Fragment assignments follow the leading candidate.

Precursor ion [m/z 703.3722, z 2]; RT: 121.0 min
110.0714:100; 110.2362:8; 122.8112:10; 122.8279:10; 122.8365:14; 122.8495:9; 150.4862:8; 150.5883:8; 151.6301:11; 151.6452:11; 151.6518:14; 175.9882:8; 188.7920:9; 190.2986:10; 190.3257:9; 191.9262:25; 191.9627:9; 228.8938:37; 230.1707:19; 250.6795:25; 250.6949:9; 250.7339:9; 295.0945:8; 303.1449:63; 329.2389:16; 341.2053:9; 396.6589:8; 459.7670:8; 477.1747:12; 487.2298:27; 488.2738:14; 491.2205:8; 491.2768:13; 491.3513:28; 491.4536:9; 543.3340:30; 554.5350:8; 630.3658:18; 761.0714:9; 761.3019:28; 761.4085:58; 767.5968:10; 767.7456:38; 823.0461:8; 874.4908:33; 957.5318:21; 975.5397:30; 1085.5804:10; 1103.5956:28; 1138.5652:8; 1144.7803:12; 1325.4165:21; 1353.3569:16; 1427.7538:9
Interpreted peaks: 303.1449: y2 +HF; 329.2389: b1 +(+229.16)-V; 543.3340: b3 +VD; 630.3658: b4 +S; 761.4085: b5 +M; 874.4908: b6 +L; 975.5397: b7 +T; 1103.5956: b8 +Q; 957.5318: b7-H2O; 1085.5804: b8-H2O; 110.0714: Imm-H; 230.1707: whole tag
First choice: (+229.16)-VVDSMLTQHF [secure]
Modified residues: a TMT 6/10/11-plex tag on the N-terminus | Molecular formula: C60[13C]4H101N14[15N]O18S | Calculated monoisotopic mass: 1404.7274 Da | Mass error: +1.7 ppm | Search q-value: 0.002 | Cleavage: one end was not made by the enzyme

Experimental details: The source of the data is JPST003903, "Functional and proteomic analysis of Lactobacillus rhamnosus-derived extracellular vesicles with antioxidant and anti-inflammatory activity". The biological source of the sample is Lacticaseibacillus rhamnosus. Sample conditions: strain: BS-Pro-8 (KCTC 15876BP); material: bacterial vesicles (extracellular vesicles and cell-derived vesicles, pooled); method: TMT 6-plex, nano-LC C18, Orbitrap Exploris 480; tmt channels: extracellular vesicles and cell-derived vesicles. Enzymatic digestion was performed using trypsin. Acquired with HCD fragmentation.